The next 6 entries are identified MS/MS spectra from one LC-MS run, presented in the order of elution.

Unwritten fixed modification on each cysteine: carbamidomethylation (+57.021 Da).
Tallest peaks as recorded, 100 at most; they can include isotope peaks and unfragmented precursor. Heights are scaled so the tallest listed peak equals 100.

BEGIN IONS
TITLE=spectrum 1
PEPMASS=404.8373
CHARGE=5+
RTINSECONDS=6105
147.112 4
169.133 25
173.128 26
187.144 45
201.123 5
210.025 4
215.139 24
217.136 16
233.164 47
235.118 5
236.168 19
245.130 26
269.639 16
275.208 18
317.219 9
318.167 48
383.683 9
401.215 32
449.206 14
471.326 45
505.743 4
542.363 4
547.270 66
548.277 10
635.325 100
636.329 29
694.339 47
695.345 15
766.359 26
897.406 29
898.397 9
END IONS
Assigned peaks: y1 +K = 147.112, y2 +K = 275.208, y4 +PV = 471.326, y4++ = 236.168, y5 +A = 542.363, b2 +LT = 215.139, a2 = 187.144
Top candidate: LTAKVPVHFINEEAPVKK (0.90)
Modified residues: none
Backbone bonds with an ion: 5 of 17
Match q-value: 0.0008
From protein: Large ribosomal subunit protein bL25 (rplY, Q88PX7)
Likely co-fragmented peptide: VTIMMPHPER (3+, m/z 404.21): b2 = 201.123, y3 = 401.215, y5 = 635.325, y6 = 766.359, y7 = 897.406

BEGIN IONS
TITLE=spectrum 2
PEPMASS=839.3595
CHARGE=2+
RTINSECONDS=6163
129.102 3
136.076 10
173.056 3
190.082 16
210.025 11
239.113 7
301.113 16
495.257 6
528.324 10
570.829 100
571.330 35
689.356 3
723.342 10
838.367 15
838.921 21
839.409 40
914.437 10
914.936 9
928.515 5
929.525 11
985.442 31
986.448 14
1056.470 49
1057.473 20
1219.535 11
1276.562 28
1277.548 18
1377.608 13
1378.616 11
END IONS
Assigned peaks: y5 = 495.257, y7 +NN = 723.342, y9 +FD = 985.442, y10 +A = 1056.470, y11 +Y = 1219.535, y12 +G = 1276.562, y13 +T = 1377.608, b3 +NGE = 301.113, y1-H2O = 129.102, Y immonium = 136.076, y9 13C = 986.448, y10 13C = 1057.473, y13 13C = 1378.616
Top candidate: NGETGYAFDNNGGYAK (0.90)
Modified residues: none
Backbone bonds with an ion: 7 of 15
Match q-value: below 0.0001

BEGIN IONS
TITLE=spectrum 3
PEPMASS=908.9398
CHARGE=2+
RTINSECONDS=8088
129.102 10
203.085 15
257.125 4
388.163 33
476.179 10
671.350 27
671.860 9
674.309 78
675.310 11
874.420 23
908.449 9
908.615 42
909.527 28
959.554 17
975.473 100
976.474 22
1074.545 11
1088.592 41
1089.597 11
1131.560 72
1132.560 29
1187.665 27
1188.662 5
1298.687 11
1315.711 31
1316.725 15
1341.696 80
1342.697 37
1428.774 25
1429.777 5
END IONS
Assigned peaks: y6 = 674.309, y8 +SL = 874.420, y9 +T = 975.473, y10 +V = 1074.545, y11 +G = 1131.560, y13 +PI = 1341.696, y13++ = 671.350, b2 +MA = 203.085, b5 +ADS = 476.179, y6 13C = 675.310, y9 13C = 976.474, y11 13C = 1132.560, y13 13C = 1342.697
Top candidate: MAADSPIGVTSLPDDTAR (0.90)
Modified residues: none
Backbone bonds with an ion: 7 of 17
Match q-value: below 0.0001
From protein: Arginine N-succinyltransferase, subunit alpha (astA-II, Q88EI2)

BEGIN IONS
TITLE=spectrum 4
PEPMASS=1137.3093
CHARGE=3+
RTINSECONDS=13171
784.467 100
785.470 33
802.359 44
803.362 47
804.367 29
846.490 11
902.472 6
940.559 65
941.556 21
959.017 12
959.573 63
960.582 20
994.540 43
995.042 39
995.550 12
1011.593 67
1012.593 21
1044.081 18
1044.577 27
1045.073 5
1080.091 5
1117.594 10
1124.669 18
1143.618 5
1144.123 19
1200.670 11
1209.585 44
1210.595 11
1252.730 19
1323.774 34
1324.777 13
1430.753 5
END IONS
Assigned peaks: y7 = 784.467, y9 +GV = 940.559, y10 +A = 1011.593, y11 +L = 1124.669, y12 +Q = 1252.730, y13 +A = 1323.774, b7 = 846.490, b8 +L = 959.573, b17++ = 902.472, b18++ +L = 959.017, b19++ +A = 994.540, b20++ +V = 1044.081, b22++ +AQ = 1143.618, y7 13C = 785.470, y9 13C = 941.556, b8 13C = 960.582, b19++ 13C = 995.042, b19++ 13C2 = 995.550, y10 13C = 1012.593, b20++ 13C = 1044.577, b20++ 13C2 = 1045.073, y13 13C = 1324.777
Top candidate: IVFLHHVLPGPASQSYGLAVAQLAGVPTAVIQR (0.90)
Modified residues: none
Backbone bonds with an ion: 11 of 32
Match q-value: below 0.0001
From protein: DNA mismatch repair protein MutS (mutS, Q88ME7)

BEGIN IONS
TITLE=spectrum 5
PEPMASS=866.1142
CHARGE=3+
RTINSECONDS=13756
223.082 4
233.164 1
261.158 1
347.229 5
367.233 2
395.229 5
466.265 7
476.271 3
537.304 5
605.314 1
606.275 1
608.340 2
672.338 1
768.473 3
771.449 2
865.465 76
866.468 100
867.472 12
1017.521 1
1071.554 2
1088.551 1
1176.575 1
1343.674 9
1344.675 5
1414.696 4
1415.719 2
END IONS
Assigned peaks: y7 = 771.449, y9 +MD = 1017.521, y10 +A = 1088.551, y13 +PSA = 1343.674, y13++ = 672.338, y14 +A = 1414.696, b4 = 395.229, b5 +A = 466.265, b6 +A = 537.304, b7 +A = 608.340, a4 = 367.233, int. FI-CO = 233.164, int. FI = 261.158, y13 13C = 1344.675
Top candidate: (pyro)-QAVIAAAAGADFIAPSAAMDGQVQAIR (0.90)
Modified residues: cyclisation to pyroglutamate on the N-terminus
Backbone bonds with an ion: 9 of 26
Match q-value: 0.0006
From protein: Delta-aminolevulinic acid dehydratase (hemB, Q88IT6)

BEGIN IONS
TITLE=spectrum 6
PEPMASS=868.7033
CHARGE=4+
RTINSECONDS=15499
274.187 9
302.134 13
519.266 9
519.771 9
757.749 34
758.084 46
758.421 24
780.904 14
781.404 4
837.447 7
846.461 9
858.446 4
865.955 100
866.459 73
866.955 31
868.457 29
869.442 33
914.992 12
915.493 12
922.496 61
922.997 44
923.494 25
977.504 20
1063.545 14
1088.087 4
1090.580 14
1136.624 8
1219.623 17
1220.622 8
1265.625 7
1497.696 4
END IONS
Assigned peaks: y2 +VR = 274.187, y7 = 846.461, y8 +M = 977.504, y9 +L = 1090.580, y10 +E = 1219.623, y13++ +NNL = 780.904, y14++ +L = 837.447, y15++ +G = 865.955, y16++ +L = 922.496, b3 +TAE = 302.134, b9++ = 519.266, b11 +LD = 1265.625, b13-H2O = 1497.696, b9++ 13C = 519.771, y13++ 13C = 781.404, y15++ 13C = 866.459, y15++ 13C2 = 866.955, y16++ 13C = 922.997, y16++ 13C2 = 923.494, y10 13C = 1220.622
Top candidate: TAEYELTTKLDYSILGLNNLELMSDKLEVR (0.90)
Modified residues: none
Backbone bonds with an ion: 12 of 29
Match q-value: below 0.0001
From protein: LPS-assembly lipoprotein LptE (lptE, Q88DN0)

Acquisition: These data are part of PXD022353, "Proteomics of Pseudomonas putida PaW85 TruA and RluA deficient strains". Organism of origin: Pseudomonas putida KT2440. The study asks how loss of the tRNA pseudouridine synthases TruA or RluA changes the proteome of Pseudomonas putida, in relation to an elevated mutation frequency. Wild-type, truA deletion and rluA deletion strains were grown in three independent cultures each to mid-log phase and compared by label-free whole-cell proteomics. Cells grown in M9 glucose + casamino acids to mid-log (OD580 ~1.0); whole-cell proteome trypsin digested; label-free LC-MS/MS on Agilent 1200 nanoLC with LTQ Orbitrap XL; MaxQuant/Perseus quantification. Sample details: strain: PaW85 (KT2440 isogenic); material: whole cells; genotype: truA deletion; medium: M9 glucose + casamino acids; time: mid-log phase. Proteins were proteolysed with trypsin. Data were collected on LTQ Orbitrap XL.